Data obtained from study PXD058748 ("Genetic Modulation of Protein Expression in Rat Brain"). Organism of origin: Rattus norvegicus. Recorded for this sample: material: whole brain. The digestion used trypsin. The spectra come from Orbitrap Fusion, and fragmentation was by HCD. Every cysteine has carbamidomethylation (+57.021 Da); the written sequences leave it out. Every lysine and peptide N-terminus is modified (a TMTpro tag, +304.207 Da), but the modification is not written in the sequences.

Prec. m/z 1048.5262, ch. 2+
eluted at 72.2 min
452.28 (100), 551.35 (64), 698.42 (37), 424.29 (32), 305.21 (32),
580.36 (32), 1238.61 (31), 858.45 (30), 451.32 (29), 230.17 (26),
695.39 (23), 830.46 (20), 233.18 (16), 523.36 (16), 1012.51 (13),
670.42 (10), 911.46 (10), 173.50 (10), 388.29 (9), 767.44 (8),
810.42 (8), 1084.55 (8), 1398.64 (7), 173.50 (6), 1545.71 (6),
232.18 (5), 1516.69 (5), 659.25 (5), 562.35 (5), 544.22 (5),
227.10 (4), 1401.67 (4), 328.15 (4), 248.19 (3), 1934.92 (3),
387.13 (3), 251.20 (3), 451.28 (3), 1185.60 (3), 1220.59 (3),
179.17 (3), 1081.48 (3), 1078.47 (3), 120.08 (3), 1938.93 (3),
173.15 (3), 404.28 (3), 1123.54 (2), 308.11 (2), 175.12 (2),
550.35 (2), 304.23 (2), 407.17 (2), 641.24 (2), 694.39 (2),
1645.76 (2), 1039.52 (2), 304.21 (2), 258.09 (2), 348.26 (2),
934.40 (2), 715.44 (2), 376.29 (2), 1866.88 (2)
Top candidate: FVFCPETTDDEK
Assignment confidence: firm, 99%
Molecular formula: C81[13C]14H144N16[15N]4O30S
Monoisotopic mass: 2095.0429 Da
Precursor error: -2.4 ppm
Explained intensity: 81%
Bonds covered: 10 of 11
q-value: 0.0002
Source protein: RAB guanine nucleotide exchange factor 1 (Rabgef1, A0A8I6ABA8)
Residues: 246-257
Annotated peaks: 120.08 [F immonium], 227.10 [int PE], 258.09 [int CP], 305.21 [whole tag], 308.11 [int FC], 328.15 [int PET], 387.13 [int CPE], 407.17 [int VFC], 424.29 [a1], 451.32 [y1], 452.28 [b1], 523.36 [a2], 544.22 [int PETTD], 551.35 [b2], 562.35 [y2-H2O], 580.36 [y2], 659.25 [int PETTDD], 670.42 [a3], 695.39 [y3], 698.42 [b3], 810.42 [y4], 830.46 [a4], 858.45 [b4], 911.46 [y5], 1012.51 [y6], 1039.52 [precursor-H2O++], 1084.55 [b6], 1123.54 [y7-H2O], 1185.60 [b7], 1220.59 [y8-H2O], 1238.61 [y8], 1398.64 [y9], 1401.67 [b9], 1516.69 [b10], 1545.71 [y10]